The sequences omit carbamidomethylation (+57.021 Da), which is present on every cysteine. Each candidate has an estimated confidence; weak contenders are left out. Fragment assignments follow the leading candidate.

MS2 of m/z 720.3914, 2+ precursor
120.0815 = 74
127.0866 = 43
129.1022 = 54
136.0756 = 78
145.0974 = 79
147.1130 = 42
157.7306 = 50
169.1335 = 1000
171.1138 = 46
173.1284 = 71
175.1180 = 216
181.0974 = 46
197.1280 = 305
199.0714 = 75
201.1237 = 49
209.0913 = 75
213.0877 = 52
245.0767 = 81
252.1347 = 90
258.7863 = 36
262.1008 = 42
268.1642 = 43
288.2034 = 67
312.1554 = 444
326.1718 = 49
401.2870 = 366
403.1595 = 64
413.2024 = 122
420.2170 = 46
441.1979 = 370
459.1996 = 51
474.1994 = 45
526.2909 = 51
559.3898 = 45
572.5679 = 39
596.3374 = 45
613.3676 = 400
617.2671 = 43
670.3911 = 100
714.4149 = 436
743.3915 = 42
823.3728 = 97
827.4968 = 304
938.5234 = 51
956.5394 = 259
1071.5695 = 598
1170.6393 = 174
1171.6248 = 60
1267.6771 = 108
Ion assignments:
* 175.1180 = y1
* 288.2034 = y2
* 401.2870 = y3
* 613.3676 = y5
* 714.4149 = y6
* 827.4968 = y7
* 956.5394 = y8
* 1071.5695 = y9
* 1170.6393 = y10
* 1267.6771 = y11
* 596.3374 = y5-NH3
* 938.5234 = y8-H2O
* 252.1347 = b3-H2O
* 145.0974 = a2
* 169.1335 = int. PV-CO
* 197.1280 = int. PV
* 213.0877 = int. PD
* 245.0767 = int. DE
* 312.1554 = int. PVD
* 326.1718 = int. PDI
* 413.2024 = int. TPVD
* 441.1979 = int. PVDE
ID: ATPVDEITPDIIR, very strong
Modifications: none; Formula: C63H106N16O22; Theoretical neutral mass: 1438.7668 Da; Mass error: +1.0 ppm; Bond coverage: 10 of 12; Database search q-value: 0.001; Species: Planoprotostelium fungivorum; Measured neutral mass: 1438.768 Da; Peptide ends: one end was not made by the enzyme; Stretches of unproven order: A1-T2, P9-D10

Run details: Proteolysis was carried out with trypsin. Instrument | Q Exactive HF.